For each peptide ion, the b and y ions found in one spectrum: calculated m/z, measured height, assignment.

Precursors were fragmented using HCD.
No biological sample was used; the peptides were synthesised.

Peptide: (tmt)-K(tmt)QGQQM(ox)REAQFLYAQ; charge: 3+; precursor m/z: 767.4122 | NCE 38
147.0764	100 = y1
218.1135	65 = y2
294.2177	5 = b1^2
358.2470	3 = b2^2
381.1768	5 = y3
386.7577	2 = b3^2
450.7870	6 = b4^2
514.8163	8 = b5^2
587.4281	10 = b1
588.3340	3 = b6^2
666.3845	1 = b7^2
715.4867	3 = b2
730.9058	2 = b8^2
766.4244	6 = b9^2
772.5081	1 = b3
830.4537	36 = b10^2
900.5667	2 = b4
903.9879	34 = b11^2
960.5299	18 = b12^2
1042.0616	6 = b13^2
1077.5802	1 = b14^2

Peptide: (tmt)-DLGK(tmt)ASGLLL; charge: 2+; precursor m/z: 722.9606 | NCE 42
132.1019	1 = y1
245.1860	5 = y2
345.1971	52 = b1
415.2915	2 = y4
472.3025	13 = b5^2
502.3235	3 = y5
515.3027	13 = b3
515.8185	26 = b6^2
544.3292	100 = b7^2
573.3607	2 = y6
600.8713	55 = b8^2
657.4133	17 = b9^2
872.5605	4 = b4
943.5977	4 = b5
987.6400	6 = y8
1030.6298	1 = b6
1087.6511	3 = b7
1100.7241	6 = y9
1200.7352	1 = b8

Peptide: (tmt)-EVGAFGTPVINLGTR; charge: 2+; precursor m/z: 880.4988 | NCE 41
175.1190	32 = y1
276.1666	4 = y2
333.1881	9 = y3
359.2128	100 = b1
446.2722	10 = y4
458.2812	22 = b2
514.2984	2 = y10^2
515.3027	32 = b3
560.3151	8 = y5
586.3398	34 = b4
673.3992	5 = y6
733.4082	13 = b5
772.4676	2 = y7
790.4297	17 = b6
869.5203	14 = y8
891.4774	19 = b7
970.5680	3 = y9
1027.5895	7 = y10
1087.5985	5 = b9
1174.6578	5 = y11
1245.6949	3 = y12
1302.7164	10 = y13
1401.7849	8 = y14
1585.8788	2 = b14

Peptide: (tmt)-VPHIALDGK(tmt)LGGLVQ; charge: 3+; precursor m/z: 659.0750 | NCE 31
147.0764	49 = y1
246.1448	30 = y2
282.1788	78 = b3^2
329.2386	29 = b1
338.7208	56 = b4^2
359.2289	2 = y3
374.2394	100 = b5^2
416.2504	1 = y4
426.2914	5 = b2
430.7814	20 = b6^2
473.2718	3 = y5
488.2949	44 = b7^2
516.8056	7 = b8^2
563.3503	60 = b3
586.3559	3 = y6
614.8768	1 = y10^2
650.3953	2 = y11^2
676.4344	6 = b4
695.4346	20 = b9^2
747.4715	5 = b5
751.9766	14 = b10^2
780.4873	8 = b11^2
808.9980	15 = b12^2
823.9932	1 = y14^2
865.5401	37 = b13^2
915.0743	24 = b14^2
943.6138	2 = y7
975.5825	3 = b7
1000.6353	12 = y8
1115.6622	13 = y9
1228.7462	9 = y10
1299.7833	9 = y11

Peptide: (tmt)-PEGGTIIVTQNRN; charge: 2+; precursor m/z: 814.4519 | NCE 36
133.0608	5 = y1
289.1619	41 = y2
403.2048	10 = y3
456.2656	69 = b2
513.2870	15 = b3
531.2634	8 = y4
570.3085	10 = b4
632.3110	21 = y5
671.3562	54 = b5
731.3795	18 = y6
748.4252	56 = b12^2
784.4402	100 = b6
844.4636	23 = y7
897.5243	79 = b7
957.5476	13 = y8
996.5927	49 = b8
1058.5953	8 = y9
1097.6404	13 = b9
1172.6382	26 = y11
1339.7419	10 = b11

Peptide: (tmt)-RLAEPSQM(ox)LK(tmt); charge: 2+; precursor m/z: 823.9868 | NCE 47
376.2757	100 = y1
386.2713	61 = b1
489.3598	25 = y2
499.3554	11 = b2
570.3925	15 = b3
699.4351	41 = b4
883.5199	6 = b6
1011.5784	6 = b7
1077.5812	4 = y7

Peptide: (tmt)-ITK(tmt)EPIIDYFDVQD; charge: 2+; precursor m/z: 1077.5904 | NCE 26
262.1034	11 = y2
343.2543	5 = b1
361.1718	3 = y3
444.3019	1 = b2
476.1987	2 = y4
623.2672	3 = y5
627.4153	11 = b7^2
684.9288	43 = b8^2
766.4604	17 = b9^2
786.3304	4 = y6
801.5599	3 = b3
839.9946	22 = b10^2
897.5081	100 = b11^2
901.3574	1 = y7
930.6024	13 = b4
947.0423	80 = b12^2
1011.0716	44 = b13^2
1014.4415	1 = y8
1140.7393	5 = b6
1224.5782	3 = y10
1253.8234	5 = b7
1368.8502	4 = b8